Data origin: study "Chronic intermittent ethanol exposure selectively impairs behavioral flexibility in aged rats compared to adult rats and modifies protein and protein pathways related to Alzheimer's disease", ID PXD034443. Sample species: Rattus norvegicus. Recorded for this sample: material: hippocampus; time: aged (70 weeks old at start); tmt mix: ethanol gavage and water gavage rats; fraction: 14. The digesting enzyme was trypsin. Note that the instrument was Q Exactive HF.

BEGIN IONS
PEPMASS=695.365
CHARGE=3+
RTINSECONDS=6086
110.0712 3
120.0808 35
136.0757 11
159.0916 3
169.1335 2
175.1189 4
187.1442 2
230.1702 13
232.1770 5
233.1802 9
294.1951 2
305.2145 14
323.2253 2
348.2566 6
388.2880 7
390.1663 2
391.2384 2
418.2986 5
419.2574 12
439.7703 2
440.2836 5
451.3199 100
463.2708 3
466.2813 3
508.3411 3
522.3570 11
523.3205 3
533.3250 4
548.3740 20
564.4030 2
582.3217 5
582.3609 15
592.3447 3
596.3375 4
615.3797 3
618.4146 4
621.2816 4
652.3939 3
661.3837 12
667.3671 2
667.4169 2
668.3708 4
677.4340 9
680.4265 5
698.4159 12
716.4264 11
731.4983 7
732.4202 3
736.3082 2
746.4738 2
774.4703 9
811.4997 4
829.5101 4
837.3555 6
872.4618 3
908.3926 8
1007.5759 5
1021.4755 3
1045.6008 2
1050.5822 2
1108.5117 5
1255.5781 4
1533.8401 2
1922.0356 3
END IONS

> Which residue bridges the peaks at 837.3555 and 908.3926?
The distance between the peaks is 71.0371, which fits the residue mass of alanine (A), 71.0371.

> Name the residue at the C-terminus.
The residue is arginine (R).

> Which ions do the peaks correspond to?
| m/z | ion |
|---|---|
| 175.1189 | y1 |
| 621.2816 | y4 |
| 736.3082 | y5 |
| 837.3555 | y6 |
| 908.3926 | y7 |
| 1021.4755 | y8 |
| 1108.5117 | y9 |
| 1255.5781 | y10 |
| 419.2574 | b1 |
| 615.3797 | b3 |
| 716.4264 | b4 |
| 829.5101 | b5 |
| 698.4159 | b4-H2O |
| 811.4997 | b5-H2O |
| 1045.6008 | b7-H2O |
| 120.0808 | imm(F) |
| 159.0916 | imm(W) |
| 305.2145 | intact tag |

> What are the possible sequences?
{"(+304.21)-NPVTIFSLATN(+0.98)EMWR": "99%"}

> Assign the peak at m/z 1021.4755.
At m/z 1021.4755 the ion is y8, which denotes the last 8 residues (LATNEMWR), charge 1+.

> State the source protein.
Single-stranded DNA-binding protein, mitochondrial (Ssbp1, P28042), residues 52 to 66.

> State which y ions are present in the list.
y1, y4, y5, y6, y7, y8, y9 and y10.

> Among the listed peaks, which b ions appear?
b1, b3, b4 and b5.